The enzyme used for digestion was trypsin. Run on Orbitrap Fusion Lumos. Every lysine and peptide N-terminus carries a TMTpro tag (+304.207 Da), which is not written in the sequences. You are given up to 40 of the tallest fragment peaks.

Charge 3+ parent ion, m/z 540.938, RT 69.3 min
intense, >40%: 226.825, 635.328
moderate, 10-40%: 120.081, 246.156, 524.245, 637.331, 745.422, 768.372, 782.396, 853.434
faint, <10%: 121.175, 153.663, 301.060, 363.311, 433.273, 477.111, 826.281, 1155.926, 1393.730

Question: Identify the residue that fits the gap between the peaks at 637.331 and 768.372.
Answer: The gap amounts to 131.041; the matching residue is methionine (M) at residue mass 131.040.

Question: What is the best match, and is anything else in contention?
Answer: QSDFAMIYDAR, 99%

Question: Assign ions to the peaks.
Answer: b3 635.328, y2 246.156, immonium F 120.081, y5 637.331, y6 768.372, y4 524.245, b4 782.396, b5 853.434, b1 433.273

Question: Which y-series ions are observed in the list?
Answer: y2, y4, y5 and y6.

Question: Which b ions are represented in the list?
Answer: b1, b3, b4 and b5.

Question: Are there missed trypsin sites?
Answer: There are none.

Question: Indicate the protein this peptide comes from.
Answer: histidine kinase (Bd1506, Q6MMW7), residues 76 to 86.